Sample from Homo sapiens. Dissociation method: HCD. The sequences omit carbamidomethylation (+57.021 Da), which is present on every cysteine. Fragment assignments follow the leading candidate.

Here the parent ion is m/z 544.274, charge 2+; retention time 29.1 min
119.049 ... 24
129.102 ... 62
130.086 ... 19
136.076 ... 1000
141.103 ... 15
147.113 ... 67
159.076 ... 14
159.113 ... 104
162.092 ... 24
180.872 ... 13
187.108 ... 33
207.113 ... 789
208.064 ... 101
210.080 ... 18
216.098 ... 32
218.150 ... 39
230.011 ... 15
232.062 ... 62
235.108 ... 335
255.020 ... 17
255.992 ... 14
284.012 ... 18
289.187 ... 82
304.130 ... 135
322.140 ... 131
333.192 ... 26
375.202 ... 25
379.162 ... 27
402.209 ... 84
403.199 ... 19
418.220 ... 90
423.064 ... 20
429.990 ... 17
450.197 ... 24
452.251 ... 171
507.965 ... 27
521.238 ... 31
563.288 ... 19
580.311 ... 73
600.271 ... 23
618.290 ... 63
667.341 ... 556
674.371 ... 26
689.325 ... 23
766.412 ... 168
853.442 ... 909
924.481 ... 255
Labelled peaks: 147.113: y1; 218.150: y2; 289.187: y3; 452.251: y4; 580.311: y5; 667.341: y6; 766.412: y7; 853.442: y8; 924.481: y9; 235.108: b2; 322.140: b3; 129.102: y1-H2O; 130.086: y1-NH3; 563.288: y5-NH3; 418.220: y8-H2O++; 304.130: b3-H2O; 403.199: b4-H2O; 618.290: b6-H2O; 207.113: a2; 159.076: int(AS); 159.113: int(SV-CO); 187.108: int(SV); 216.098: int(SQ); 379.162: int(SQY); 450.197: int(SQYA); 136.076: immonium Y
Proposed peptide: YASVSQYAAK
Confidence: 99%
Also possible: none
Molecular formula: C49H74N12O16
Explained intensity: 89%
Bond coverage: 9 of 9
Source protein: LRP2-binding protein (LRP2BP, Q9P2M1)
Protein positions: 14-23
Organism: Homo sapiens